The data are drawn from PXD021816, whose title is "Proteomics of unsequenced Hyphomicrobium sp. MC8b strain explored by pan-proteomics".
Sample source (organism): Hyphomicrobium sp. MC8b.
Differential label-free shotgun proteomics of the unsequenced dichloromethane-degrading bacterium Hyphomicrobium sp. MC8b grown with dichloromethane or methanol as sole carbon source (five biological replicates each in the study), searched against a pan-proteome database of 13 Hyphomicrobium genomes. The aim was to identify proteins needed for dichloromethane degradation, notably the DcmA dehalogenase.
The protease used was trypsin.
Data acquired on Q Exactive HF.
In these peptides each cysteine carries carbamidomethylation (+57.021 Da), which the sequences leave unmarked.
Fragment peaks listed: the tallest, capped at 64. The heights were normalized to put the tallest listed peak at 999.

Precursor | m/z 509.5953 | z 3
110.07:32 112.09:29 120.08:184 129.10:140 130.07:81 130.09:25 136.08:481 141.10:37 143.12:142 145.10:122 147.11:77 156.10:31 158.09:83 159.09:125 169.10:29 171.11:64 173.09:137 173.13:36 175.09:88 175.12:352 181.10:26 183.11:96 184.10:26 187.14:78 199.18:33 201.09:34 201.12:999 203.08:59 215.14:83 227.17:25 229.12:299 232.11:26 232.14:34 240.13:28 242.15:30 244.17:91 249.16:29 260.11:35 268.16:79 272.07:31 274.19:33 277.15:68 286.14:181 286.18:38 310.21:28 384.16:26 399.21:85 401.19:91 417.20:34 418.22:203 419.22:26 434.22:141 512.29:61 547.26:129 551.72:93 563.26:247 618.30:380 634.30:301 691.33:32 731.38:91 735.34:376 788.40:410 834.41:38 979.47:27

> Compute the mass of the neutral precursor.
1525.764 Da, obtained as 3 × (m/z − 1.00728).

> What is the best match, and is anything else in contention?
{"MATILYVTAECVR": "99%"}

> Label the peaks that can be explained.
imm. R-NH3 112.09 | imm. Y 136.08 | y1-NH3 158.09 | a2 175.09 | y1 175.12 | b2 203.08 | int. ATI-H2O 268.16 | y2 274.19 | int. ATI 286.18 | b4-H2O 399.21 | y3 434.22 | b5-H2O 512.29 | y4 563.26 | y5 634.30 | y6 735.34 | y7 834.41 | y8-H2O 979.47

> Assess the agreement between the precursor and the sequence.
theoretical_mz=509.5950; error=+0.5 ppm.

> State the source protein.
Methionine--tRNA ligase (metG, N0BCC7, Hyphomicrobium denitrificans), residues 479 to 491.

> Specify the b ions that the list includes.
b2.